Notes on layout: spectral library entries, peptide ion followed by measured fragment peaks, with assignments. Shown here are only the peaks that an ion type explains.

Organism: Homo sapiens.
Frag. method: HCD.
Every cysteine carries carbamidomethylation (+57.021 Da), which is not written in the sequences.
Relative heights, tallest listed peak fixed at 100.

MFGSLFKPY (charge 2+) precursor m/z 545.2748
120.081 31 imm F
177.102 4 int FG-CO
201.124 3 int SL
205.097 4 int FG
226.155 4 int KP
240.134 27 int GSL-H2O
251.121 100 a2+
258.145 26 int GSL
274.119 4 int FGS-H2O
276.171 38 int FK
279.137 38 y2+
292.129 6 int FGS
336.137 7 b3+
348.193 2 int SLF
405.159 3 b4-H2O+
405.212 20 int FGSL
407.229 15 y3+
554.297 6 y4+
667.383 2 y5+
754.416 4 y6+
811.434 14 y7+
958.502 6 y8+
Match probability: 99%

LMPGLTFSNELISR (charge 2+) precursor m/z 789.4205
120.081 4 imm F
127.087 4 int PG-CO
155.081 38 int PG
175.119 4 y1+
215.139 2 int LT
217.136 20 a2+
245.130 5 b2+
262.150 12 y2+
268.165 28 int PGL
272.160 1 int GLT
369.212 10 int PGLT
375.234 8 y3+
488.323 8 y4+
512.289 1 b5+
516.283 2 int PGLTF
609.823 1 y11-H2O++
617.362 5 y5+
658.354 15 y12-H2O++
667.358 100 y12++
731.403 12 y6+
732.877 2 y13++
818.434 36 y7+
965.505 46 y8+
1048.539 2 y9-H2O+
1066.553 51 y9+
1179.633 12 y10+
1236.653 17 y11+
1333.713 34 y12+
Match probability: 99%